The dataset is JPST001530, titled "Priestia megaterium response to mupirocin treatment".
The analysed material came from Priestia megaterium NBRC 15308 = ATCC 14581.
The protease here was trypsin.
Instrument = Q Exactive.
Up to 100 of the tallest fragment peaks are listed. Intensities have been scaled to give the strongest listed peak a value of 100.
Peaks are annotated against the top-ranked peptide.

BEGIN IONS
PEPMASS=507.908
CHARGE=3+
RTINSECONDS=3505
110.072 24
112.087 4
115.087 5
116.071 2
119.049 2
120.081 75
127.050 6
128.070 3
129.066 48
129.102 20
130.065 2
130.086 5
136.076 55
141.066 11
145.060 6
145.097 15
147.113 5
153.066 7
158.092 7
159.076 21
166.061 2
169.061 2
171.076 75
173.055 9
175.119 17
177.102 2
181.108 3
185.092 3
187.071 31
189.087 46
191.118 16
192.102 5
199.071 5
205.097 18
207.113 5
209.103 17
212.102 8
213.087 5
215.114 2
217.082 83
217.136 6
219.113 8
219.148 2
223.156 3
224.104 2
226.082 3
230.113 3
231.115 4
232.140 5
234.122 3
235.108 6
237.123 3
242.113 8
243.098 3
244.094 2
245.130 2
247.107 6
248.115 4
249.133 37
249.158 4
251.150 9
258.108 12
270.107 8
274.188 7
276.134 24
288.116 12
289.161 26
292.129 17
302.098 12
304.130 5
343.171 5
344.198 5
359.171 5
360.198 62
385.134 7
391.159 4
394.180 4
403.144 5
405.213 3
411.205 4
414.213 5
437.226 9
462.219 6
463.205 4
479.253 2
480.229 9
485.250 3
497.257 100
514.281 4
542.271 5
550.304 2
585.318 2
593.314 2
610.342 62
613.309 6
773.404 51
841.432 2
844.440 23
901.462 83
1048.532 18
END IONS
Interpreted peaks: 175.119 [y1 +R] | 232.140 [y2 +G] | 289.161 [y3 +G] | 360.198 [y4 +A] | 497.257 [y5 +H] | 249.133 [y5^2] | 610.342 [y6 +L] | 773.404 [y7 +Y] | 844.440 [y8 +A] | 901.462 [y9 +G] | 1048.532 [y10 +F] | 217.082 [b2 +TD] | 288.116 [b3 +A] | 403.144 [b4 +D] | 158.092 [y1-NH3] | 215.114 [y2-NH3] | 343.171 [y4-NH3] | 480.229 [y5-NH3] | 593.314 [y6-NH3] | 414.213 [y8-NH3^2] | 199.071 [b2-H2O] | 270.107 [b3-H2O] | 385.134 [b4-H2O] | 189.087 [a2] | 129.066 [internal GA] | 159.076 [internal DA-CO] | 177.102 [internal FG-CO] | 181.108 [internal HA-CO] | 187.071 [internal DA] | 191.118 [internal AF-CO] | 205.097 [internal FG] | 207.113 [internal AY-CO] | 209.103 [internal HA] | 219.113 [internal AF] | 223.156 [internal LH-CO] | 235.108 [internal AY] | 251.150 [internal LH] | 258.108 [internal ADA] | 276.134 [internal AFG] | 292.129 [internal GAY] | 302.098 [internal DAD] | 391.159 [internal DAFG] | 405.213 [internal GAYL] | 485.250 [internal AYLH] | 110.072 [immonium H] | 112.087 [immonium R-NH3] | 120.081 [immonium F] | 136.076 [immonium Y]
Assignment: TDADAFGAYLHAGGR - 99%
Chemical formula: C66H96N20O22
Cleavages seen: 13 of 14
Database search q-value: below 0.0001
Neutral mass: 1520.702 Da